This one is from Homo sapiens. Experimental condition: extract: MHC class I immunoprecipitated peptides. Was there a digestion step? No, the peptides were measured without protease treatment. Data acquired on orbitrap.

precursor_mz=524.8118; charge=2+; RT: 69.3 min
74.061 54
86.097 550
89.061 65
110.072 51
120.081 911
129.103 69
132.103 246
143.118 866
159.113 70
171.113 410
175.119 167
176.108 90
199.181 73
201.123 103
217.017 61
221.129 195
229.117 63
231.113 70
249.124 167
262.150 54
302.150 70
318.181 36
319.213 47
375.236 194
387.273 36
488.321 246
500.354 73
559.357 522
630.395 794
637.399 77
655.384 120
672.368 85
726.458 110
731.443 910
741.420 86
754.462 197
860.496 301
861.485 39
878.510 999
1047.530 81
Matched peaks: Imm-T at 74.061 | Imm-L/I at 86.097 | Imm-F at 120.081 | a2 at 143.118 | b2 at 171.113 | y1 at 175.119 | int(IS) at 201.123 | int(FT-CO) at 221.129 | int(FT-H2O) at 231.113 | int(FT) at 249.124 | y2 at 262.150 | b3 at 318.181 | y3 at 375.236 | y4 at 488.321 | y5 at 559.357 | y6 at 630.395 | y7 at 731.443 | y8-H2O at 860.496 | y8-NH3 at 861.485 | y8 at 878.510
ID: AVFTAAIISR, probability 0.99
Modified residues: none; Elemental formula: C48H81N13O13; Precursor mass error: +1.3 ppm; Explained intensity: 81%; Measured neutral mass: 1047.609 Da; Order taken from the database: A1-V2